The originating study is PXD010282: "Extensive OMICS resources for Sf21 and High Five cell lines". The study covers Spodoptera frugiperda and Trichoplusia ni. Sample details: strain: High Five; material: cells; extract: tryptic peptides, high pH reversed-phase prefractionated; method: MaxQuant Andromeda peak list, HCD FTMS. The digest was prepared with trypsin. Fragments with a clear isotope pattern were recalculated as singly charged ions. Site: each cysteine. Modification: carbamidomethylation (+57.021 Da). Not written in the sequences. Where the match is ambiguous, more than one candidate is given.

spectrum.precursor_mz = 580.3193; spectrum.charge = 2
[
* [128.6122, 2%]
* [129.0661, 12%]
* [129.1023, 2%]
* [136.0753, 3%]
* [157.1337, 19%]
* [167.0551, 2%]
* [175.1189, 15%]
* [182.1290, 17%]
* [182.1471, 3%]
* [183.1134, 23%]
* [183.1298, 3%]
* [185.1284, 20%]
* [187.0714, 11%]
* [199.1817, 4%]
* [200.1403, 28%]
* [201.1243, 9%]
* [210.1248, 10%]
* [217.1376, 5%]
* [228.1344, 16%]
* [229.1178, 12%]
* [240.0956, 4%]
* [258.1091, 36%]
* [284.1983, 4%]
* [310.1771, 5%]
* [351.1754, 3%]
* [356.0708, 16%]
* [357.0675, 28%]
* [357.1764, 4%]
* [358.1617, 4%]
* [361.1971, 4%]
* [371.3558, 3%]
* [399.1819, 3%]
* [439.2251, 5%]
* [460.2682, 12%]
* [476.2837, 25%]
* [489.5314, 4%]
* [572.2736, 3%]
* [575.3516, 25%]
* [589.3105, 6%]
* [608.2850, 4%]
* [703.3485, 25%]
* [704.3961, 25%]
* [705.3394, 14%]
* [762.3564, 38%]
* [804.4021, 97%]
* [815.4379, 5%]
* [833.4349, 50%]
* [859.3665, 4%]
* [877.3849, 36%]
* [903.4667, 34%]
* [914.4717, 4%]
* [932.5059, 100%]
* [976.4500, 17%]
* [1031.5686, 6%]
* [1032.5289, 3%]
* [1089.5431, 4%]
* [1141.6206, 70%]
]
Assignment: QVVEEVSTLR
Match confidence: 99%
Modified residues: none
Calculated mass: 1158.6245 Da
Precursor error: -0.3 ppm
Share of listed intensity explained: 33%
Bond coverage: 7 of 9
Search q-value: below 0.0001
Precursor neutral mass: 1158.624 Da
Order not shown by the fragments: S7-L9
Peak assignments:
mz,ion
175.12,y1
200.14,a2
210.12,b2-18
228.13,b2
310.18,b3-17
358.16,internal VEE
476.28,y4
575.35,y5
704.40,y6
833.43,y7
932.51,y8
1031.57,y9